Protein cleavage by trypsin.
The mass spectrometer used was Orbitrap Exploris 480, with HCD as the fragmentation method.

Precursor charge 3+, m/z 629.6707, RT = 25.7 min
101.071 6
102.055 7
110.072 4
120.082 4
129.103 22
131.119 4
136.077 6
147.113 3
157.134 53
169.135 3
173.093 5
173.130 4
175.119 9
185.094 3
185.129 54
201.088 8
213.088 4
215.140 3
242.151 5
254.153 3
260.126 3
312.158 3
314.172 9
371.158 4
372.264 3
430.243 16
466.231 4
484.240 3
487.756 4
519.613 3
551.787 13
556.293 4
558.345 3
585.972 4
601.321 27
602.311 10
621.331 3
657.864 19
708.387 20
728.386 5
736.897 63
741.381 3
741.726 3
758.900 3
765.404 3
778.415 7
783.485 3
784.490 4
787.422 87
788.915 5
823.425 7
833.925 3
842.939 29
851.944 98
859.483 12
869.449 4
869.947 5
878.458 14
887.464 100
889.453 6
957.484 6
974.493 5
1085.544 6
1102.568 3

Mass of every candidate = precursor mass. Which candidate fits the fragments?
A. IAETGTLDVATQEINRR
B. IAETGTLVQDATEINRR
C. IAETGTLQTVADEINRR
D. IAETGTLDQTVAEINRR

B, sequence IAETGTLVQDATEINRR.

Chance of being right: 99%
Fragment assignments:
Imm-Q: 101.071
Imm-E: 102.055
a2: 157.134
internal AT: 173.093
y1: 175.119
b2: 185.129
internal AE: 201.088
internal TL: 215.140
internal TGT: 260.126
b3: 314.172
y7^2: 430.243
y8^2: 487.756
y9^2: 551.787
y4: 558.345
y10^2: 601.321
y11^2: 657.864
y12^2: 708.387
y13-NH3^2: 728.386
y13^2: 736.897
y14-H2O^2: 778.415
y14^2: 787.422
y15-H2O^2: 842.939
y15^2: 851.944
y7: 859.483
y16-H2O^2: 878.458
y16^2: 887.464
y8-NH3: 957.484
y9-NH3: 1085.544
y9: 1102.568